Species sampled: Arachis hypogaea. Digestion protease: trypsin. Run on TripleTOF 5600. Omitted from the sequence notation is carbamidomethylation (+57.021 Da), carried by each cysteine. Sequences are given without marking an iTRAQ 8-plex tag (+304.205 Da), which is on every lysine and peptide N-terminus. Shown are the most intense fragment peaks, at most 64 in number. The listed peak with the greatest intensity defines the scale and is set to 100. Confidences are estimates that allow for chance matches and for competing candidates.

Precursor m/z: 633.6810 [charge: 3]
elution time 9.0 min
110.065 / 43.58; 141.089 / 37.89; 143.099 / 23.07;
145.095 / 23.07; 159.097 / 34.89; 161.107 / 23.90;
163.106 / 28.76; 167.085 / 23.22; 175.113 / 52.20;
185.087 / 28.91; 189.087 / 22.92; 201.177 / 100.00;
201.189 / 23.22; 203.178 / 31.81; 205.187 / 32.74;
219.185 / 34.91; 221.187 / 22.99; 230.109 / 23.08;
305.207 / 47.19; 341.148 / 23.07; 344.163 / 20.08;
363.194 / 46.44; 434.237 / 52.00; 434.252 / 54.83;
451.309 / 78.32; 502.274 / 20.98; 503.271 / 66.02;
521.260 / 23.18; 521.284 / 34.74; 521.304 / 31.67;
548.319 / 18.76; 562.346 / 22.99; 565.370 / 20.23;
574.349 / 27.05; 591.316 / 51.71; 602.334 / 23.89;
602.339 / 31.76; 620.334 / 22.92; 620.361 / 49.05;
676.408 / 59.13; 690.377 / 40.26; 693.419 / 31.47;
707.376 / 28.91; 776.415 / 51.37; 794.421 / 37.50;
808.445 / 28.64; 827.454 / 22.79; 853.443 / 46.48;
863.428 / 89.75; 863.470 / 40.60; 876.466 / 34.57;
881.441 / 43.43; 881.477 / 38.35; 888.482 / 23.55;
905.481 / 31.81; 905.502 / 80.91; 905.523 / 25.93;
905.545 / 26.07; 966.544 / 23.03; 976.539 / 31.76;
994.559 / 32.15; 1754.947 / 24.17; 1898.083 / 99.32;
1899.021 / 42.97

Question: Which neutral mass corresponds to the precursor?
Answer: In daltons, 1898.021, from (m/z − 1.00728) × 3.

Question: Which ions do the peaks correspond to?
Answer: 341.15 -> internal PDQ, 434.25 -> b1, 451.31 -> y1, 503.27 -> b2-H2O, 521.28 -> b2, 565.37 -> y2, 602.34 -> b3-H2O, 620.36 -> b3, 693.42 -> y3, 707.38 -> b4, 776.42 -> b5-H2O, 794.42 -> b5, 808.45 -> y4, 863.43 -> b6-H2O, 881.44 -> b6, 888.48 -> y5-NH3, 905.50 -> y5, 976.54 -> b7-H2O, 1899.02 -> prec

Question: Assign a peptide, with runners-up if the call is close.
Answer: ESVSSSLPDQNK
Certainty: confident

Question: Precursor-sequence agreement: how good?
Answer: With a calculated m/z of 633.6808, the error comes to +0.3 ppm.

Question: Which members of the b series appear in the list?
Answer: b1, b2, b3, b4, b5 and b6.

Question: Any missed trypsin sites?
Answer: No, none.

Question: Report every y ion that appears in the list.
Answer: y1, y2, y3, y4 and y5.